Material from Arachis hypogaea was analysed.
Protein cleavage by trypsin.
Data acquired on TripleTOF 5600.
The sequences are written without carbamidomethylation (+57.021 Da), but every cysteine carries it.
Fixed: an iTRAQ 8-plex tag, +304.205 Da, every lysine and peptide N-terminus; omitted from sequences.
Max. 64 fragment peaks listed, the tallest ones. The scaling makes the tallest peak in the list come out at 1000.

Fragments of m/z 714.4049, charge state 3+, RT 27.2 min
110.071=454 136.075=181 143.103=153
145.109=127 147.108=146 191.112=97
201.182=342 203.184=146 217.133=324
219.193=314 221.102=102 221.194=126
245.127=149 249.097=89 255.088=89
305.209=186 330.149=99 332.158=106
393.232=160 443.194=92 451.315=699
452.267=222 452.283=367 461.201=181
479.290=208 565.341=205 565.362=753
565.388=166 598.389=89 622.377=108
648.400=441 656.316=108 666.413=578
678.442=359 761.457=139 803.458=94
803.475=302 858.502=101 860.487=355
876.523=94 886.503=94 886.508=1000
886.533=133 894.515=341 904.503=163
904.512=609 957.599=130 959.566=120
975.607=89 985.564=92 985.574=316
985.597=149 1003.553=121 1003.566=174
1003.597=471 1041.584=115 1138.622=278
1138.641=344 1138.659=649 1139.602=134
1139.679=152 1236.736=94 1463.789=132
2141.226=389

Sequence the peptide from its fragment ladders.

Taking the precursor at m/z 714.4049 with its charge of 3+, we get a neutral mass of 2140.193 Da.

y series, read from the C-terminus, beginning at water plus a proton (19.018):
y1 451.315: +432.297 = K(+304.21)
y3 678.442: +227.127 = a mass that would fit A + R, or L/I + N, or Q + V
y5 894.515: +216.073 = a mass that would fit D + T, or E + S
y6 1041.584: +147.069 = F
y7 1138.641: +97.057 = P
Step from the last y ion to MH+: 1002.56 = a gap of unknown composition

b series, read from the N-terminus, beginning at a proton (1.007):
b1 452.283: +451.276 = F with the terminal +304.21
b2 565.362: +113.079 = L/I
b3 666.413: +101.051 = T
b4 803.475: +137.062 = H
b5 904.512: +101.037 = T
b6 1003.597: +99.085 = V
b? 1463.789: +460.192 = a gap of unknown composition
Delta (MH+ - H2O - last b): 659.40 = a gap of unknown composition

Partial sequence: FLTHTVPF<216.073><227.127>K. Each L may be isoleucine.

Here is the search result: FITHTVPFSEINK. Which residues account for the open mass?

216.073: SE, 216.075 by calculation
227.127: IN, 227.127 by calculation
Total: 2140.214 Da calculated, 2140.193 Da from the precursor.

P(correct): 0.90
Explained peaks: y1 (451.315), y3 (678.442), y5 (894.515), y6 (1041.584), y7 (1138.641), b1 (452.283), b2 (565.362), b3 (666.413), b4 (803.475), b5 (904.512), b6 (1003.597), b10 (1463.789), y5-18 (876.523), b3-18 (648.400), b4-18^2 (393.232), b5-18 (886.508), b6-18 (985.574), parent (2141.226), internal PF-28 (217.133), internal PF (245.127), internal PFS (332.158), internal PFSE (461.201), immonium H (110.071), cleaved tag (305.209)